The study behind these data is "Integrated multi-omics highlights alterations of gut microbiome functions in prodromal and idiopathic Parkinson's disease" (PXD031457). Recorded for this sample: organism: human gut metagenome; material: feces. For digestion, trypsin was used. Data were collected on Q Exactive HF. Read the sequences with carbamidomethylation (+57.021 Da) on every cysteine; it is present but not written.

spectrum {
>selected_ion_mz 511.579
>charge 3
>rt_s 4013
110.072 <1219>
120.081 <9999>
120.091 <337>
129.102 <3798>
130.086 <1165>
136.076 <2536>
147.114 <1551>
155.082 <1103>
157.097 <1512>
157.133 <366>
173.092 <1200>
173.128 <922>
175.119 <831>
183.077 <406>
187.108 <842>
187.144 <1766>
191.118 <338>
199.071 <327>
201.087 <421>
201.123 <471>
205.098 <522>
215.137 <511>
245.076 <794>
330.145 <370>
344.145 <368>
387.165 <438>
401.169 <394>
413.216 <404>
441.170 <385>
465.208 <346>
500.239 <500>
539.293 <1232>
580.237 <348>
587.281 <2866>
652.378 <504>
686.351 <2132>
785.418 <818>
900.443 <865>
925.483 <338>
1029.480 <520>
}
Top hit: EAFGVEDVVSSHEK
ID confidence: near certain
Elemental formula: C66H101N17O25 | Calculated mass: 1531.7155 Da | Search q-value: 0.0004 | Residues the ladder does not order: E1-A2, F3-V5, H12-E13
Peak labels: {"imm H": 110.072, "imm F": 120.081, "y1-H2O": 129.102, "y1-NH3": 130.086, "y1": 147.114, "int(GV)": 157.097, "a2": 173.092, "b2-H2O": 183.077, "int(VS)": 187.108, "b2": 201.087, "int(FG)": 205.098, "int(ED)": 245.076, "b3-H2O": 330.145, "int(VED)": 344.145, "b4-H2O": 387.165, "int(GVED)": 401.169, "y3": 413.216, "y5": 587.281, "y6": 686.351, "y7": 785.418, "y8": 900.443, "y9": 1029.480}